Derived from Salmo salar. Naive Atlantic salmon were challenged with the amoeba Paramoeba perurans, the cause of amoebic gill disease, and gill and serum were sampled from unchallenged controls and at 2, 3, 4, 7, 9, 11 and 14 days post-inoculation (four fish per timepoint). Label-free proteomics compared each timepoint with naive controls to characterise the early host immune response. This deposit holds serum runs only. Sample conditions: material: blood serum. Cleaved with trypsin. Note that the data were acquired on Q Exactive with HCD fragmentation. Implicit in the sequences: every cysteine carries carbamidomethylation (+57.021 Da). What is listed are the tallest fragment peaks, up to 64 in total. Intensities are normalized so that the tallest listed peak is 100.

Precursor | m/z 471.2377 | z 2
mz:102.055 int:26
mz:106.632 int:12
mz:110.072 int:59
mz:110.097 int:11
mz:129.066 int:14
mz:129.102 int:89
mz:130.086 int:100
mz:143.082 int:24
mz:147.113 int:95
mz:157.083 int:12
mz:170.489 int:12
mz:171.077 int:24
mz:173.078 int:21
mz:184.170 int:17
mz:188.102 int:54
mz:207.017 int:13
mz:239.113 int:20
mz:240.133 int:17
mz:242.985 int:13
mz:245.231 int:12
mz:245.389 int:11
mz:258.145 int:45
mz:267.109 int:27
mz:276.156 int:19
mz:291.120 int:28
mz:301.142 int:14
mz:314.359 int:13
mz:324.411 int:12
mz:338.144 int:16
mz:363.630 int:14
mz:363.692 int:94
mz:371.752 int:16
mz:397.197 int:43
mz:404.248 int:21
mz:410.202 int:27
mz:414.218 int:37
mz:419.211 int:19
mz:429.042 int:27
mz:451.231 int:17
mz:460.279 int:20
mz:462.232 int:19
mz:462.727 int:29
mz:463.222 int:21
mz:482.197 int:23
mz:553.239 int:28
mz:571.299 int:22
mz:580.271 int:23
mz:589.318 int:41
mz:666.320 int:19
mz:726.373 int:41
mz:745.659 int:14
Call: NTHEALEK [0.99]
Mods: none | Chemical formula: C39H64N12O15 | Calculated mass: 940.4614 Da | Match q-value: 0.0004 | Stretches of unproven order: none
Ion assignments: immonium E = 102.055, immonium H = 110.072, y1-H2O = 129.102, y1-NH3 = 130.086, y1 = 147.113, a2 = 188.102, int. TH = 239.113, y2-H2O = 258.145, int. HE = 267.109, y2 = 276.156, int. HEA = 338.144, y6++ = 363.692, y7++ = 414.218, int. HEAL = 451.231, y4 = 460.279, p-H2O++ = 462.232, p-NH3++ = 462.727, b4 = 482.197, b5 = 553.239, y5-H2O = 571.299, y5 = 589.318, b6 = 666.320, y6 = 726.373